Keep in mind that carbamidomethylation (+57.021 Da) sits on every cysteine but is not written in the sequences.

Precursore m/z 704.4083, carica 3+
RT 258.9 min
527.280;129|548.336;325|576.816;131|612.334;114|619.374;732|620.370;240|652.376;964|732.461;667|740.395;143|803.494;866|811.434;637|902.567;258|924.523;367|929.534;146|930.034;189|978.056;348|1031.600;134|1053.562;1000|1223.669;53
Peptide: GVPPGVIFEALEVALATATKK (90%)
Modified residues: none; Molecular formula: C98H163N23O28; Explained intensity: 65%; Protein: Transcription termination/antitermination protein NusA (nusA, Q88DV6); Protein's organism: Pseudomonas putida; Residues the ladder does not order: G1-V2, P4-I7, F8-L11, T17-K21
Marked peaks:
548.336  y5
619.374  y6
732.461  y7
803.494  y8
902.567  y9
1031.600  y10
929.534  y18++
978.056  y19++
652.376  y19+++
620.370  b7
930.034  y18++ iso1

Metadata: The material is from Pseudomonas putida KT2440. Experimental condition: strain: PaW85 (KT2440 isogenic); material: whole cells; genotype: rluA deletion; medium: M9 glucose + casamino acids; time: mid-log phase. Proteins were proteolysed with trypsin. Acquisition was done on LTQ Orbitrap XL.